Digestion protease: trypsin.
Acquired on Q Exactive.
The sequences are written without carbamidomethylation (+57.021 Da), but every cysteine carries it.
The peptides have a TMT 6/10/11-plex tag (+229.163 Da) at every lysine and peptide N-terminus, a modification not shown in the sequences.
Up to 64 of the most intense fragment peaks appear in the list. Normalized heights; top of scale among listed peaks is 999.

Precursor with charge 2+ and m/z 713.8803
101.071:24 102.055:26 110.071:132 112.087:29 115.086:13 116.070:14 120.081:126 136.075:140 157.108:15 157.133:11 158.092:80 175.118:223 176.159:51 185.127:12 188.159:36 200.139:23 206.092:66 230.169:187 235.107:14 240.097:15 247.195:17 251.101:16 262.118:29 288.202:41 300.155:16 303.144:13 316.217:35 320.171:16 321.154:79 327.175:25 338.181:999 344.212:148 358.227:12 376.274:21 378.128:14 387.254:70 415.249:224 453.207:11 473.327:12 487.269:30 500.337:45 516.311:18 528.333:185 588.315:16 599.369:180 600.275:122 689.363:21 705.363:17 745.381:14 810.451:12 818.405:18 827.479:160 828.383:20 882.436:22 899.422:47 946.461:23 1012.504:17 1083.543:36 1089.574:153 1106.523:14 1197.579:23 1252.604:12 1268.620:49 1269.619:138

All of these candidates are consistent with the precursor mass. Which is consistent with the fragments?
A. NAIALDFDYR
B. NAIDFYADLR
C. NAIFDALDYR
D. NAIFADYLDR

Choice A, NAIALDFDYR. Matched b and y ions: 14 for A, 8 for B, 10 for C and 7 for D.

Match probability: 99%
Annotated peaks:
338.18	y2
415.25	b2
175.12	y1
230.17	tag ion
528.33	b3
599.37	b4
827.48	b6
1089.57	b8
344.21	b1
136.08	immonium Y
120.08	immonium F
600.28	y4
158.09	y1-NH3
321.15	y2-NH3
387.25	a2
899.42	y7
500.34	a3
1083.54	y9
316.22	a1
112.09	immonium R-NH3
828.38	y6
705.36	prec-NH3²⁺
1012.50	y8
300.16	int ALD
320.17	y2-H2O
157.11	y1-H2O
378.13	int DFD
185.13	int AI
810.45	b6-NH3
453.21	y3
157.13	int AI-CO